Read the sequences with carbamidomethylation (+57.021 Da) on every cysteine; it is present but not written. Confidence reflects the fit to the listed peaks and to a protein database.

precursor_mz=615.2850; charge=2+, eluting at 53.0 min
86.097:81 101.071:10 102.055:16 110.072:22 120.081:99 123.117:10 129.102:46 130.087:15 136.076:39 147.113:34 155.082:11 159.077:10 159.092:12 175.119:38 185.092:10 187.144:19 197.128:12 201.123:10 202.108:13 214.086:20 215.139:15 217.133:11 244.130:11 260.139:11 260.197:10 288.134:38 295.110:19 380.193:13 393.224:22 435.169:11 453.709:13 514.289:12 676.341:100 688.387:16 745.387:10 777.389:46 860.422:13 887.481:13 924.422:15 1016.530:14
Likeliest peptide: GTFM[Oxidation]TPADFAR - 99%
Formula: C54H80N14O17S
Calculated monoisotopic mass: 1228.5547 Da
Backbone bonds with an ion: 6 of 10
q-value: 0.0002
Observed mass: 1228.555 Da
Stretches of unproven order: G1-T2, P6-D8, F9-A10
Fragment annotation: 175.119 (y1); 393.224 (y3); 676.341 (y6); 777.389 (y7); 924.422 (y8); 159.077 (b2); 380.193 (y7-H2O++); 860.422 (y8-CH4SO); 453.709 (y8-H2O++); 288.134 (b3-H2O); 435.169 (b4-H2O); 295.110 (FM[Oxidation] internal); 120.081 (imm(F))

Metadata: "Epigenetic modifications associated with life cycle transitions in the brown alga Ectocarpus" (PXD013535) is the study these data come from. Derived from Ectocarpus siliculosus. Recorded for this sample: strain: Ec32; material: histones from isolated nuclei; extract: acid-extracted histones, SDS-PAGE gel band, protease digest. Protease used: trypsin. MS instrument: Q Exactive HF-X | fragmentation: HCD.